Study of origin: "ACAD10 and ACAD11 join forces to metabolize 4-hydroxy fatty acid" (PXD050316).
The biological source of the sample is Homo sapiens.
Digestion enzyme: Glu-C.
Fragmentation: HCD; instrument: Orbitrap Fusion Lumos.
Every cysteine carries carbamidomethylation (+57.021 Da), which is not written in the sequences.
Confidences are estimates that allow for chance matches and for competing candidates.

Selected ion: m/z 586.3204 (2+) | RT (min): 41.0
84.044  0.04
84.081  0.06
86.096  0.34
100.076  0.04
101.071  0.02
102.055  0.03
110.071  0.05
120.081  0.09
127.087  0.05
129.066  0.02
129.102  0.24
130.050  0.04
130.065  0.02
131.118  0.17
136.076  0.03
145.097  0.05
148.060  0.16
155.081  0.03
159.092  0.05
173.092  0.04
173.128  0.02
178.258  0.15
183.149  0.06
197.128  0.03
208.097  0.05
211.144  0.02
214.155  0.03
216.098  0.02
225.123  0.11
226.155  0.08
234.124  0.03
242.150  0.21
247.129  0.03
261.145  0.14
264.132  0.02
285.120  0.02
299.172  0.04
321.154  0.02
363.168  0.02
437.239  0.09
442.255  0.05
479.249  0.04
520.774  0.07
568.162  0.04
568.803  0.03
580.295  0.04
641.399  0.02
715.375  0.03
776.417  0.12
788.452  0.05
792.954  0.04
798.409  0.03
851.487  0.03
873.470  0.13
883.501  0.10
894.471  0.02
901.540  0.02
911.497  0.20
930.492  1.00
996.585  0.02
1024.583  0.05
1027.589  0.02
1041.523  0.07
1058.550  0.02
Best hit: no reliable match
Precursor neutral mass: 1170.626 Da